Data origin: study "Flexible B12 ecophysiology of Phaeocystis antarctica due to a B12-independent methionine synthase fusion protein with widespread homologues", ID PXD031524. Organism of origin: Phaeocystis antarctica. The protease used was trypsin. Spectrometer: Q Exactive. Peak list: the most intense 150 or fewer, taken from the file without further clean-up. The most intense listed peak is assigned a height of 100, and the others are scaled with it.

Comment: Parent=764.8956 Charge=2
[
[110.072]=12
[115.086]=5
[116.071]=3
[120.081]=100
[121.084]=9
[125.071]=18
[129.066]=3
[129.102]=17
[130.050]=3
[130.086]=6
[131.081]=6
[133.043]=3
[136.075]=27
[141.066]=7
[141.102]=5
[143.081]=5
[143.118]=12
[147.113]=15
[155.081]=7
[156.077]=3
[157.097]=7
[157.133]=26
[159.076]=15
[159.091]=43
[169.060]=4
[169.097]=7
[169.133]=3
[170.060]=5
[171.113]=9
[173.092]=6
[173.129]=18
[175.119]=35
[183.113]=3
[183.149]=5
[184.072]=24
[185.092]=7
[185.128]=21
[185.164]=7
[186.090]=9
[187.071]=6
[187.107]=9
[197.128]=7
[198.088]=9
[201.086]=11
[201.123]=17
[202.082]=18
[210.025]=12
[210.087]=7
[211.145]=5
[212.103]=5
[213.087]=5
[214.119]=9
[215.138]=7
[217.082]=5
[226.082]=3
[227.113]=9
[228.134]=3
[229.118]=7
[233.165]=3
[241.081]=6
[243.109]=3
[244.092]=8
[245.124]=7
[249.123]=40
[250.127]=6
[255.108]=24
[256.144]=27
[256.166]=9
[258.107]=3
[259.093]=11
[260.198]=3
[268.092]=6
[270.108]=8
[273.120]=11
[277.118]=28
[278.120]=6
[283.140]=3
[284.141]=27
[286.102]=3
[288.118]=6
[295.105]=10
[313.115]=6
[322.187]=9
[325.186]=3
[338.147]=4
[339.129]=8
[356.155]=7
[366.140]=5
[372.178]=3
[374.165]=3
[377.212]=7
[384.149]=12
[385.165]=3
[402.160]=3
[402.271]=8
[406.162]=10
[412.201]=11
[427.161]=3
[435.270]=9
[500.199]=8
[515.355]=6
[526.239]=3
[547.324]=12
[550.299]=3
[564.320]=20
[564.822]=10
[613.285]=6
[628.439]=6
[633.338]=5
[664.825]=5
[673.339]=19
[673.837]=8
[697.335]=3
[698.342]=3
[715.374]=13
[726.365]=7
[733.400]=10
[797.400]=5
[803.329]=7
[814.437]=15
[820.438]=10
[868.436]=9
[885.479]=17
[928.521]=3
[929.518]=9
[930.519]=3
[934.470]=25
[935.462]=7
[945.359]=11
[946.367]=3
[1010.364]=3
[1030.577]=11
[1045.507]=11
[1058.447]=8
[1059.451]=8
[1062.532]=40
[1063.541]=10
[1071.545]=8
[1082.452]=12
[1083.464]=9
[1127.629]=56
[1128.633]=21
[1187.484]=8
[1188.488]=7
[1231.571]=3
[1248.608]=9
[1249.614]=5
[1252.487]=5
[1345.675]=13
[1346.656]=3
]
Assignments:
m/z 147.113: y1
m/z 260.198: y2
m/z 402.271: y4
m/z 515.355: y5
m/z 628.439: y6
m/z 1030.577: y10
m/z 1127.629: y11
m/z 564.320: y11²⁺
m/z 202.082: b3
m/z 273.120: b4
m/z 402.160: b5
m/z 129.102: y1-H2O
m/z 130.086: y1-NH3
m/z 184.072: b3-H2O
m/z 255.108: b4-H2O
m/z 384.149: b5-H2O
m/z 245.124: a4
m/z 374.165: a5
m/z 564.822: y11²⁺ 13C
m/z 1128.633: y11 13C
Call: GGSAEPSEADLLAALK
Probability: 0.99
Molecular formula: C65H109N17O25 | Theoretical neutral mass: 1527.7781 Da | Mass error: -0.9 ppm | Backbone bonds with an ion: 9 of 15 | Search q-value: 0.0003 | Order not fixed by the main ion series: G1-S3, S7-D10